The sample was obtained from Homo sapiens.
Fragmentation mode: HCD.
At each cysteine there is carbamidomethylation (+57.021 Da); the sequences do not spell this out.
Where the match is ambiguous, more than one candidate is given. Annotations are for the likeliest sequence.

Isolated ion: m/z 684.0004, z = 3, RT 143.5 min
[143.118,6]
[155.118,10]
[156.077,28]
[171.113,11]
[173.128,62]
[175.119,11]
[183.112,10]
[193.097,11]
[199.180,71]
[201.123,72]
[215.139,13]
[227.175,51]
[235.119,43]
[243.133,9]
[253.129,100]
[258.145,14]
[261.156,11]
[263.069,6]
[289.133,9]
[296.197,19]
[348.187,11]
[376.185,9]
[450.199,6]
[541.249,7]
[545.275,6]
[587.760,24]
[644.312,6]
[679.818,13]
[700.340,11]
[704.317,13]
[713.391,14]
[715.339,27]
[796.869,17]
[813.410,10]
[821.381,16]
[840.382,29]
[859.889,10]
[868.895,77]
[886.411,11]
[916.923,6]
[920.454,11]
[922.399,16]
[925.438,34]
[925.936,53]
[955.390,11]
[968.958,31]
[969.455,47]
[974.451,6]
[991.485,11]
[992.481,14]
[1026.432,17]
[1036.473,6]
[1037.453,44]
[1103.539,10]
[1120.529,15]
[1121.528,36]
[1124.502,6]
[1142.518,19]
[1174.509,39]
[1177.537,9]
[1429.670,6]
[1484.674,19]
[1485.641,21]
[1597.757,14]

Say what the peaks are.
156.077: y1 +H, 253.129: y2 +P, 541.249: y4 +CK, 704.317: y5 +Y, 1037.453: y8 +GEF, 1174.509: y9 +H, 587.760: y9(2+), 679.818: y11(2+) +AL, 1429.670: y12 +A, 715.339: y12(2+), 796.869: y13(2+) +Y, 840.382: y14(2+) +S, 868.895: y15(2+) +G, 925.438: y16(2+) +L, 968.958: y17(2+) +S, 201.123: b2 +LS, 235.119: y2-H2O, 859.889: y15-H2O(2+), 916.923: y16-NH3(2+), 183.112: b2-H2O, 296.197: b3-H2O, 173.128: a2, 143.118: internal-LG-CO, 171.113: internal-LG, 258.145: internal-SLG, 289.133: internal-CK, 925.936: y16(2+) 13C, 969.455: y17(2+) 13C

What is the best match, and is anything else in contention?
LSLGSYAALHGEFYCKPH 0.99

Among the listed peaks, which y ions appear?
y1, y2, y4, y5, y8, y9, y11, y12, y13, y14, y15, y16 and y17.